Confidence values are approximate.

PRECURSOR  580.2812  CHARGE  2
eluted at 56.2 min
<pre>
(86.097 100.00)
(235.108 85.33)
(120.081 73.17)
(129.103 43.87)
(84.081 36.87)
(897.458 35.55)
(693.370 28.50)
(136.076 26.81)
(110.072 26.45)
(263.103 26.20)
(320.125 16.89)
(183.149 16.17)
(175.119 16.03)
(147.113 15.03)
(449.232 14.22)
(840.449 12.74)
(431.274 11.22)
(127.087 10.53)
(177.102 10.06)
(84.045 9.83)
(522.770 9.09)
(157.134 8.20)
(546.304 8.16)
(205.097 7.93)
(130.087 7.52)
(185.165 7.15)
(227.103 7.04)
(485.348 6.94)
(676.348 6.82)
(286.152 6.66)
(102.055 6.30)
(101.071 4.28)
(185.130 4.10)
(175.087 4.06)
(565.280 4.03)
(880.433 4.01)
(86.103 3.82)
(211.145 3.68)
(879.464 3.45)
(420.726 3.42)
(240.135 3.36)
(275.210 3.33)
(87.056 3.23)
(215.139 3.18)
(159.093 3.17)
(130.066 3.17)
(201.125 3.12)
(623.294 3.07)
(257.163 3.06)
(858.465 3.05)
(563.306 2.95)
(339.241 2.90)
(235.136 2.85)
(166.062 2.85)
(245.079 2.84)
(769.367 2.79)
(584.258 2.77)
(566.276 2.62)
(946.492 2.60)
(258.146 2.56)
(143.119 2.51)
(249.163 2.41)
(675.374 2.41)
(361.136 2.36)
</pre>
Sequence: DFGFFDRQK
Reliability: high, 99%
Modifications: none | Mass error: +1.8 ppm | Bonds covered: 7 of 8 | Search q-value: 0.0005 | Residues whose order the peaks leave open: R7-Q8
Fragment ions: 147.113: y1 | 431.274: y3 | 546.304: y4 | 693.370: y5 | 840.449: y6 | 420.726: y6^2+ | 897.458: y7 | 449.232: y7^2+ | 522.770: y8^2+ | 263.103: b2 | 320.125: b3 | 129.103: y1-H2O | 130.087: y1-NH3 | 257.163: y2-H2O | 258.146: y2-NH3 | 676.348: y5-NH3 | 879.464: y7-H2O | 880.433: y7-NH3 | 235.108: a2 | 177.102: int(FG-CO) | 205.097: int(FG) | 566.276: int(FFDR) | 84.045: immonium Q-NH3 | 84.081: immonium K-NH3 | 101.071: immonium Q | 120.081: immonium F

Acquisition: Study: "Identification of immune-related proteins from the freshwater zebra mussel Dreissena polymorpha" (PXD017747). The specimen is from Dreissena polymorpha. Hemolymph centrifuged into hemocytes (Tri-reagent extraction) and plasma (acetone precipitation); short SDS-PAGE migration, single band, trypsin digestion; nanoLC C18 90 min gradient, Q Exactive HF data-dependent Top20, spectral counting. The peptides result from digestion with trypsin. Which instrument? Q Exactive HF.